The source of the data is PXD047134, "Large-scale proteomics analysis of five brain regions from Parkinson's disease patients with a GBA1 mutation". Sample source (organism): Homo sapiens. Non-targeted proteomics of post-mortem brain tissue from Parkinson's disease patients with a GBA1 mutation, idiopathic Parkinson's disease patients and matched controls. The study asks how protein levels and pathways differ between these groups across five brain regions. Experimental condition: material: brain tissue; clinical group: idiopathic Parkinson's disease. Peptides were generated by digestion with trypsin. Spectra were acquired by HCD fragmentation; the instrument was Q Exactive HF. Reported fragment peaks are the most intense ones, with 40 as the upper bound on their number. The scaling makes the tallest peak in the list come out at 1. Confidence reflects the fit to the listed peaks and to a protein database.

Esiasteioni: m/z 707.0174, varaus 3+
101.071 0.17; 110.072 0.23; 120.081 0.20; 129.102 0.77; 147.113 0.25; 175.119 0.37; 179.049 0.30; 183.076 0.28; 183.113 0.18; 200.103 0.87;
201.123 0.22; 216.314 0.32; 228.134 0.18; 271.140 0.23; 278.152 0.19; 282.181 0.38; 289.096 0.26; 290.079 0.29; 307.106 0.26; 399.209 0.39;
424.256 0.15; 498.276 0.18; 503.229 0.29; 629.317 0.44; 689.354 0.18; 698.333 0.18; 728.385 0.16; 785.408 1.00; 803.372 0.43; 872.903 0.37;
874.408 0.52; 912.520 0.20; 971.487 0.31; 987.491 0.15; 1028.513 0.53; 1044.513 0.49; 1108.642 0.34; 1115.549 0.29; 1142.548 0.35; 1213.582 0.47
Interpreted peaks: [(147.11, "y1+ +K"), (278.15, "y2+ +M"), (872.90, "y15++"), (129.10, "y1-H2O+"), (228.13, "b4-NH3++"), (101.07, "immonium Q"), (120.08, "immonium F")]
First choice: KVFPPDEIEQVSNKDDMK
Estimated confidence: weak
Measured neutral mass: 2118.030 Da